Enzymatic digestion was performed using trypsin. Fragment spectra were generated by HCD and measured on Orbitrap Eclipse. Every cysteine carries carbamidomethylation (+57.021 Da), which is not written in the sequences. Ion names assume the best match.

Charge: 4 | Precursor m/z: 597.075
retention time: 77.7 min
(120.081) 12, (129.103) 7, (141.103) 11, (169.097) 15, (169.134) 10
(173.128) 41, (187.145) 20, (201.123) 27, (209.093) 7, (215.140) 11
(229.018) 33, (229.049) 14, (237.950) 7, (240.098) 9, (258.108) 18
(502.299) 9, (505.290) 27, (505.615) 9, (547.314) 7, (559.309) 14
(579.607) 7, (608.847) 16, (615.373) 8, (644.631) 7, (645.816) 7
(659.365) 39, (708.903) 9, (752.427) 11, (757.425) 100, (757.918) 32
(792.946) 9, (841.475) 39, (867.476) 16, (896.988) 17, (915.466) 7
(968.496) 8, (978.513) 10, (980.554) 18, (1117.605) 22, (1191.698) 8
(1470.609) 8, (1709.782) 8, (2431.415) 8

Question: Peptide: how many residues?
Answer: A total of 22 residues.

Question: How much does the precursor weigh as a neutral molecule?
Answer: Result 2384.271 Da; calc: (m/z − 1.00728) × 4.

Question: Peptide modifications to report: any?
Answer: None to report.

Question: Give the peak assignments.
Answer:
- y4, 502.299
- y5, 615.373
- y6, 752.427
- y7, 867.476
- y8, 980.554
- y9, 1117.605
- y9(2+), 559.309
- y10(2+), 608.847
- y11(2+), 659.365
- y12(2+), 708.903
- y13(2+), 757.425
- y13(3+), 505.290
- y14(2+), 792.946
- y15(2+), 841.475
- y16-H2O(2+), 896.988
- b3-H2O, 258.108
- int. PA-CO, 141.103
- int. PA, 169.097
- int. TV-CO, 173.128
- int. TV, 201.123

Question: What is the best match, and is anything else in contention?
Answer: SSTVSLEPAPVTVHIDHLVVER - secure, 99%

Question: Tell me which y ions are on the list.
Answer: y4, y5, y6, y7, y8, y9, y10, y11, y12, y13, y14 and y15.